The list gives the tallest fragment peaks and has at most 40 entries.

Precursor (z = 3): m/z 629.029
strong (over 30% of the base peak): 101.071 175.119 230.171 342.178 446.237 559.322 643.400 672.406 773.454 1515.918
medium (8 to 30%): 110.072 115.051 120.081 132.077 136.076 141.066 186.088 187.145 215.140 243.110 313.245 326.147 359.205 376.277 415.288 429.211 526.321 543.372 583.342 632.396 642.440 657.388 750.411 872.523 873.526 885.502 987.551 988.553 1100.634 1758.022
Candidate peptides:
- GAGGQGK(tmt)LDVTILSPSR (secure, 99%)
Molecular formula: C78[13C]4H142N23[15N]O26 | Theoretical neutral mass: 1884.0632 Da | Explained intensity: 69% | Bonds covered: 11 of 16 | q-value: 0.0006 | From protein: Filamin-B (FLNB, O75369) | Protein's organism: Homo sapiens | Residues the ladder does not order: G1-G3, Q5-K7, P15-S16
Assignments: 175.119 = y1+; 359.205 = y3+; 446.237 = y4+; 559.322 = y5+; 672.406 = y6+; 773.454 = y7+; 872.523 = y8+; 987.551 = y9+; 1100.634 = y10+; 186.088 = b3+; 243.110 = b4+; 342.178 = y3-NH3+; 429.211 = y4-NH3+; 101.071 = a2+; 115.051 = int. GG; 187.145 = int. TI-CO; 215.140 = int. TI; 415.288 = int. GK(tmt); 643.400 = int. GK(tmt)LD; 230.171 = tag ion

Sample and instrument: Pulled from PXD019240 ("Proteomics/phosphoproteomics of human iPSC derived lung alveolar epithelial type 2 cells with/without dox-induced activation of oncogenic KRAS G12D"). The sample originates from Homo sapiens. Conditions of this sample: strain: iPSC line with NKX2-1 GFP and SFTPC tdTomato reporters; material: iPSC-derived alveolar epithelial type 2 cells; genotype: doxycycline-inducible KRAS G12D in AAVS1; extract: whole proteome; tmt mix: doxycycline vs vehicle. Digest: trypsin. The mass spectrometer was Q Exactive HF-X. The peak lists were processed by MaxQuant, which moves fragments of known charge to their 1+ m/z.